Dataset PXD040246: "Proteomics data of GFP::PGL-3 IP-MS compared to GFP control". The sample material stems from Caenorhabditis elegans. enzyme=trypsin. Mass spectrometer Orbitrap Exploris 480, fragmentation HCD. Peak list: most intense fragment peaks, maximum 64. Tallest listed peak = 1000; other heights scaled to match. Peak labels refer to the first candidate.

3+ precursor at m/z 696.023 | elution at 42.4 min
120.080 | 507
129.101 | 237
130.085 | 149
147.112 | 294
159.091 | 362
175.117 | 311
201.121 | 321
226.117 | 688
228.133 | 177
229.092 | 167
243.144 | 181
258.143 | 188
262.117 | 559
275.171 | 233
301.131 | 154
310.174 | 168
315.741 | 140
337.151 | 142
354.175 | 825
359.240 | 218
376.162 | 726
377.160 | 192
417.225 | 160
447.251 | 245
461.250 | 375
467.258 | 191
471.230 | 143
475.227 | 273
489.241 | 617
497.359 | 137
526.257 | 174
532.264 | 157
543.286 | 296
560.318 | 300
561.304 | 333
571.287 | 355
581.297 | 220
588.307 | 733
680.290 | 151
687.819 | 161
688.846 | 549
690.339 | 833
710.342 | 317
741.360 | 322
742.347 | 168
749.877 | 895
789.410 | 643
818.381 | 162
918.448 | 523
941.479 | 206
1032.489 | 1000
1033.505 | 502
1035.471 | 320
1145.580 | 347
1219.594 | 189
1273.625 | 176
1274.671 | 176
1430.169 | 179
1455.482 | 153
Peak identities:
147.112	y1 +K
275.171	y2 +Q
447.251	y4 +TA
561.304	y5 +N
690.339	y6 +E
789.410	y7 +V
918.448	y8 +E
1032.489	y9 +N
1145.580	y10 +L
1273.625	y11 +Q
749.877	y13(2+) +PQ
262.117	b2 +FN
376.162	b3 +N
489.241	b4 +I
588.307	b5 +V
941.479	b8 +PQQ
129.101	y1-H2O
130.085	y1-NH3
258.143	y2-NH3
543.286	y5-H2O
741.360	y13-NH3(2+)
471.230	b4-H2O
571.287	b5-NH3
461.250	a4
560.318	a5
226.117	internal-PQ
228.133	internal-NI
229.092	internal-NN
354.175	internal-PQQ
467.258	internal-PQQL
710.342	internal-PQQLNE
120.080	imm(F)
Candidate peptides:
  FNNIVPQQLNEVENTAQK [0.99]
Mods: none
Monoisotopic mass: 2085.0491 Da
Explained intensity: 69%
Cleavages seen: 14 of 17
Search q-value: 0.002
From protein: Stress-induced protein 1 (sip-1, Q20363)
Residues: 35-52
Protein's organism: Caenorhabditis elegans
Measured neutral mass: 2085.047 Da
Order not fixed by the main ion series: F1-N2, P6-Q7, T15-A16